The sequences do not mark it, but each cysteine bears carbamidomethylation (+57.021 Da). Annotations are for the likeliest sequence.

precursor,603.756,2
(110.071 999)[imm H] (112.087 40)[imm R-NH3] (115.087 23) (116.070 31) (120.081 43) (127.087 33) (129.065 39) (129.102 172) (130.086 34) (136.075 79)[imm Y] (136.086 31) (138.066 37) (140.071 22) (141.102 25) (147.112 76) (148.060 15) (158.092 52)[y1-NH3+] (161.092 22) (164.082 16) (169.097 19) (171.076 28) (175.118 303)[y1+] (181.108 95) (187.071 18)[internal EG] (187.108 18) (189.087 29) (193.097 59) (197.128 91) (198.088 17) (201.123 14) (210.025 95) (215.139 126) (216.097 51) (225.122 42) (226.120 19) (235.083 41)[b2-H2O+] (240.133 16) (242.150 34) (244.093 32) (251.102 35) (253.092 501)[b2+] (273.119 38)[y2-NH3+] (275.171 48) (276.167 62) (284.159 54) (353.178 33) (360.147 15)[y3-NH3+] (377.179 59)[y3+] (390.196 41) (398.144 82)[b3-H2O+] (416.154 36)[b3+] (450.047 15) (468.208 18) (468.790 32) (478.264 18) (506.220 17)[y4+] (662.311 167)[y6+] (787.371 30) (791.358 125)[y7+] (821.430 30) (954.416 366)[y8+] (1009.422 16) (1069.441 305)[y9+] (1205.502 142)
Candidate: HDYEGVESDR
ID confidence: 0.99
Backbone bonds with an ion: 7 of 9; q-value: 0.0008; Protein match: phosphoglucomutase (alpha-D-glucose-1,6-bisphosphate-dependent) (Synpcc7942_0156, Q31RY1); Location: 415-424; Neutral mass: 1205.497 Da; Order not shown by the fragments: G5-V6, S8-D9

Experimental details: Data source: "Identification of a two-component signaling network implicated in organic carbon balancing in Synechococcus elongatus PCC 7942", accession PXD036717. Species sampled: Synechococcus elongatus PCC 7942 = FACHB-805. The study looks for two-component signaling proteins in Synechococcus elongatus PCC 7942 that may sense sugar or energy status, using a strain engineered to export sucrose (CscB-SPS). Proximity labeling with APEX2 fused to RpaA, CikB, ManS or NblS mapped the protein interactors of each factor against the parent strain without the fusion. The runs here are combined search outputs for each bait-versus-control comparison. Sample conditions: strain: PCC 7942; material: cells; genotype: sucrose export strain (CscB-SPS); extract: streptavidin-enriched biotinylated proteins; comparison: ManS-APEX2 bait versus parent strain without fusion. Peptides were produced with trypsin as the protease. Measurements were performed with Q Exactive as the instrument. These are deconvoluted peaks, so an ion of higher charge, the precursor included, can appear at its 1+ m/z.